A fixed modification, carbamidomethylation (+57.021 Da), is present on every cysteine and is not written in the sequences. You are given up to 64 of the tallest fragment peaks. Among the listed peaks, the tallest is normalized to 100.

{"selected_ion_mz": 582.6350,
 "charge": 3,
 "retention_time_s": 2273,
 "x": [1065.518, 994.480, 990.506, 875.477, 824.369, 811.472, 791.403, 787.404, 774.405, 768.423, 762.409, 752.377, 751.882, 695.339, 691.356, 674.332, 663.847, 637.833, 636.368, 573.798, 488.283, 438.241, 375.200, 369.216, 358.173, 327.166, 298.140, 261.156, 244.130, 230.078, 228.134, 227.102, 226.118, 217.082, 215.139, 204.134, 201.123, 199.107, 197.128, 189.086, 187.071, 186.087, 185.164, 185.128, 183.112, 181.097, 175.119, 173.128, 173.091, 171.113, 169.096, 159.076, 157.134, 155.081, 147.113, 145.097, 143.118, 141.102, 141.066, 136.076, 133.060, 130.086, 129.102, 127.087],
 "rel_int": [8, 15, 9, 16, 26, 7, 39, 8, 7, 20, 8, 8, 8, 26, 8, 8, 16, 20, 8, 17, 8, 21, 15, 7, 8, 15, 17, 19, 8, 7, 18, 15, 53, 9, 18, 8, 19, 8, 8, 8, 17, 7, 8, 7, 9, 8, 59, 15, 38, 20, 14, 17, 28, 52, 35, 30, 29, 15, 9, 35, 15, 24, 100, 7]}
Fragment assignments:
mz,ion
129.102,y1-H2O
130.086,y1-NH3
145.097,a2
147.113,y1
155.081,b2-H2O
173.091,b2
226.118,b3-H2O
244.130,b3
261.156,y2
438.241,y7^2+
637.833,y11^2+
695.339,y12^2+
751.882,y13^2+
787.404,y14^2+
875.477,y7
990.506,y8
Best hit: ATALDNGLDTRPIM(+15.99)NK
Conf.: confident, 99%
Other possibilities: none
Mods: oxidation on M14
Precursor error: +3.1 ppm
Share of listed intensity explained: 40%
Bond coverage: 8 of 15
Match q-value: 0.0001
Neutral mass: 1744.883 Da
Stretches of unproven order: A1-T2, N6-L8, T10-M14

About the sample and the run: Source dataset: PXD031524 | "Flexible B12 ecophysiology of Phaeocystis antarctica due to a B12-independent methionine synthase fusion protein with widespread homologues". Sample organism: Phaeocystis antarctica. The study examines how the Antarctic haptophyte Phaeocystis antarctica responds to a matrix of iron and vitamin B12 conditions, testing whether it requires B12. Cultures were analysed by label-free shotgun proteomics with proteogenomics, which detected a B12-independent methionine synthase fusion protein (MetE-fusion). Digestion: trypsin. Instrument | Q Exactive.